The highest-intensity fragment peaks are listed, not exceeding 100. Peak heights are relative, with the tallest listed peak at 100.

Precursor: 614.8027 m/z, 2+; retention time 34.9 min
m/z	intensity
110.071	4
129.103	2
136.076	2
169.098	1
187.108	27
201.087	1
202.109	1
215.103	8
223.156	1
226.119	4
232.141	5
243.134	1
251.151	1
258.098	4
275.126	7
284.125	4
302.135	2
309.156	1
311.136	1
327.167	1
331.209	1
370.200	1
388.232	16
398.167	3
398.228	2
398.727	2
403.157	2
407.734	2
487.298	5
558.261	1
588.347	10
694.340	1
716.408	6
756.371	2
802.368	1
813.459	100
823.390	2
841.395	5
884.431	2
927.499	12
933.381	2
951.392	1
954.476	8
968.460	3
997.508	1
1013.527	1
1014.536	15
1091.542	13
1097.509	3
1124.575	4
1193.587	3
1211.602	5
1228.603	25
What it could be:
#1 HHISSKYDEL, good, 90%
Formula: C54H81N15O18 | Theoretical neutral mass: 1227.5884 Da | Mass error: +2.0 ppm | Share of listed intensity explained: 22% | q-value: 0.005 | From protein: THO complex subunit 2 (THOC2, Q8NI27) | Residues: 824-833 | Species: Homo sapiens | Observed mass: 1227.591 Da
Ions assigned:
  841.395 y7
  954.476 y8
  1091.542 y9
  275.126 b2
  968.460 b8
  1097.509 b9
  243.134 y2-18
  823.390 y7-18
  370.200 b3-18
  1228.603 precursor
  110.071 imm H
  136.076 imm Y
Likely co-fragmented peptide: DVSNPQTVGVGR/2 at m/z 614.82, with b2 215.103, y2 232.141, b3 302.135, y3 331.209, y4 388.232, y5 487.298, y6 588.347, y7 716.408, y8 813.459, y9 927.499, y10 1014.536

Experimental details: The sample analysed here came from Homo sapiens. Conditions of this sample: material: primary tumor tissue (colon); clinical group: colorectal adenocarcinoma; extract: HLA class I peptides (W6/32 immunoprecipitation). Sample preparation did not include digestion with a protease. Mass spectrometer used: Orbitrap Ascend.